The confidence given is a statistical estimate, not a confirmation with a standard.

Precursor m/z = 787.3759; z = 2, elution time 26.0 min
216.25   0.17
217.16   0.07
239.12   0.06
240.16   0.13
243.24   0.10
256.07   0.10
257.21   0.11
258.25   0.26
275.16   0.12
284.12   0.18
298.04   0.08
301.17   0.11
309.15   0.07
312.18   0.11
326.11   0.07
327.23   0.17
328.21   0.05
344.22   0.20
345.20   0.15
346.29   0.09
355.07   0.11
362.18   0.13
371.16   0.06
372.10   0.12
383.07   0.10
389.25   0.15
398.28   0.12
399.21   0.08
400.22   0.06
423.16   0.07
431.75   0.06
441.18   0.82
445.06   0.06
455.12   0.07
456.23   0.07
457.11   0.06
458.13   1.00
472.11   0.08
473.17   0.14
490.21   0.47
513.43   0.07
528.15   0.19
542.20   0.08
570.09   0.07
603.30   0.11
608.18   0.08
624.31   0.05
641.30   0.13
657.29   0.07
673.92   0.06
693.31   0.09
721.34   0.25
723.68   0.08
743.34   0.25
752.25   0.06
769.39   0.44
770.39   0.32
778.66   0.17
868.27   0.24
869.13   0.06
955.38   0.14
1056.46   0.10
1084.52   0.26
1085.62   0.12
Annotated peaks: y4 at 490.21, b8 at 1084.52, b5 at 721.34, b6 at 868.27, y3-H2O at 344.22, b7 at 955.38, y4-NH3 at 473.17, y3 at 362.18, y2 at 275.16, b8 13C at 1085.62, y2-H2O at 257.21, a8 at 1056.46, a5 at 693.31, b4 at 608.18, b3 at 445.06, b6 13C at 869.13
Best match: RC(cam)QYLFSEQSQK - 99%
Mods: carbamidomethylation on C2; Calculated monoisotopic mass: 1572.7355 Da; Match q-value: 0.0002; From protein: Endospore coat-associated protein YheC (yheC, O07544); Protein positions: 345-356; Taxon: Bacillus subtilis; Residues whose order the peaks leave open: R1-Q3, Q11-K12

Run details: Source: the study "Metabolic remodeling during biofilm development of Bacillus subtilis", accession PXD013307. Material from Bacillus subtilis subsp. subtilis NCIB 3610 = ATCC 6051 = DSM 10 was analysed. Sample conditions: strain: NCIB 3610; material: pellicle biofilm cells; time: 32 h. Peptides were generated by digestion with trypsin. The spectra were recorded with HCD fragmentation. Fragment masses are of low resolution, good to about 0.5 m/z.